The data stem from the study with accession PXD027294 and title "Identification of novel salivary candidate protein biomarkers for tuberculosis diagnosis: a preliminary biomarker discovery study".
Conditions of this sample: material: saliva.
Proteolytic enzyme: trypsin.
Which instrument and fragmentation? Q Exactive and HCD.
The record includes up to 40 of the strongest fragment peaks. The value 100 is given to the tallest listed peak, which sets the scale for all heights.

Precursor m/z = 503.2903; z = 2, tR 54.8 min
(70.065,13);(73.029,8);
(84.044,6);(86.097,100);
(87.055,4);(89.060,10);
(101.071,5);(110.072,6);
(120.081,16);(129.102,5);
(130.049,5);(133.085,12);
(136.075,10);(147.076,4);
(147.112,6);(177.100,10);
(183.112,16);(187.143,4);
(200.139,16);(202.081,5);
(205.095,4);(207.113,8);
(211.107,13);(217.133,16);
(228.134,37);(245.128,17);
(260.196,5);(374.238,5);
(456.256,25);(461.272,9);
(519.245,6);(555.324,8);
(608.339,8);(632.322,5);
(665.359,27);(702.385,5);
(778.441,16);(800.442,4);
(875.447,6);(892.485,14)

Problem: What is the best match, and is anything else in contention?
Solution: INLGFSNLK 99%

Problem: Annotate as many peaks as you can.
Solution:
86.10,imm. L/I
87.06,imm. N
120.08,imm. F
129.10,y1-H2O+
147.11,y1+
177.10,int. GF-CO
200.14,a2+
202.08,int. SN
205.10,int. GF
211.11,b2-NH3+
228.13,b2+
260.20,y2+
374.24,y3+
461.27,y4+
608.34,y5+
665.36,y6+
778.44,y7+
892.49,y8+

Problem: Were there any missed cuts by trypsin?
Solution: Missed cleavages: none.

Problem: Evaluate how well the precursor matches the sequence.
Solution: Calculated m/z: 503.2900; error: +0.6 ppm.

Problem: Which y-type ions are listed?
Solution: y1, y2, y3, y4, y5, y6, y7 and y8.